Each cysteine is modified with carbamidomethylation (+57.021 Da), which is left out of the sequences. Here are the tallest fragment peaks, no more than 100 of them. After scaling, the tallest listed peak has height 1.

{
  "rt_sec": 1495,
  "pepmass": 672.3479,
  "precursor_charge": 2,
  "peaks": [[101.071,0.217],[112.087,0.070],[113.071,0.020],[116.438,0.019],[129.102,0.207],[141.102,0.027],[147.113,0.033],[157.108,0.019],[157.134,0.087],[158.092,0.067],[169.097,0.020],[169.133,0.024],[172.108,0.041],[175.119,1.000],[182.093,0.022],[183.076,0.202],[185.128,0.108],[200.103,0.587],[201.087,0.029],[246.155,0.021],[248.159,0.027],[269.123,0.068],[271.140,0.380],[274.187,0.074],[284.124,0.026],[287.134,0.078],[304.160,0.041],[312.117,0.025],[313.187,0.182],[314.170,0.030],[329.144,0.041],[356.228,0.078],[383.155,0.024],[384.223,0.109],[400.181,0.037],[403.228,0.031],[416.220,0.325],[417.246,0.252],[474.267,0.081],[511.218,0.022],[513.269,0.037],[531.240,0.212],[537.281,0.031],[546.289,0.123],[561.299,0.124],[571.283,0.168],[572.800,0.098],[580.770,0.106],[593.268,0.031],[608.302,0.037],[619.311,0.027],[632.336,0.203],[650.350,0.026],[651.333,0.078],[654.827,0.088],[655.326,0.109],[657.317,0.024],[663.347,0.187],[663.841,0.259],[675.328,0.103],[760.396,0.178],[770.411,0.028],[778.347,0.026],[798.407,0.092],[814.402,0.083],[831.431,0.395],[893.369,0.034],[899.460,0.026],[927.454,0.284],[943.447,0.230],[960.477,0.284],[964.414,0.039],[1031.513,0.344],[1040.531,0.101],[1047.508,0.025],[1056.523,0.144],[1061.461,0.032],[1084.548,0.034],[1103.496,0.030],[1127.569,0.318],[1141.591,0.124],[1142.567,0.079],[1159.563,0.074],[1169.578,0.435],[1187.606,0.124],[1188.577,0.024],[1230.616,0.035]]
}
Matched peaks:
y1 +R: 175.119
y2 +V: 274.187
y3 +E: 403.228
y4 +A: 474.267
y5 +S: 561.299
y6 +A: 632.336
y7 +Q: 760.396
y8 +A: 831.431
y8^2+: 416.220
y9 +E: 960.477
y10 +A: 1031.513
y11 +Q: 1159.563
y12 +A: 1230.616
b2 +IA: 185.128
b3 +Q: 313.187
b4 +A: 384.223
b5 +E: 513.269
b12: 1169.578
y1-H2O: 157.108
y1-NH3: 158.092
y8-NH3: 814.402
y9-NH3: 943.447
y11-H2O^2+: 571.283
a2: 157.134
a4: 356.228
a12: 1141.591
precursor-H2O^2+: 663.347
precursor-NH3^2+: 663.841
int AE-H2O: 183.076
int AE: 201.087
int QAS-H2O: 269.123
int QAS: 287.134
int QAE: 329.144
int AQAE: 400.181
Q immonium: 101.071
R-NH3 immonium: 112.087
Call: IAQAEAQASAEVR [almost certain, 99%]
PTMs: none; Elemental formula: C55H94N18O21; Precursor error: -2.1 ppm; Intensity explained: 58%; Order not shown by the fragments: none
Probable co-eluting peptide: AQAIEREEIER, charge 2, m/z 672.35; its peaks: b2 200.103, b3 271.140, y2 304.160, y3 417.246, y4 546.289, y5 675.328, b7 798.407, b8 927.454, b9 1040.531

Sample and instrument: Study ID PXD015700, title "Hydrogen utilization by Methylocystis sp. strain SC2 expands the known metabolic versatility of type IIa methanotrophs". Species sampled: Methylocystis hydrogenophila. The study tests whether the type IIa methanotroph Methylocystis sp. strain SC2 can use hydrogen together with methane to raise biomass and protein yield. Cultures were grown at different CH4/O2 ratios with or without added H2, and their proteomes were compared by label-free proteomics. Sample details: strain: SC2; material: cells. The protease here was trypsin. Tandem mass spectra were obtained on Q Exactive.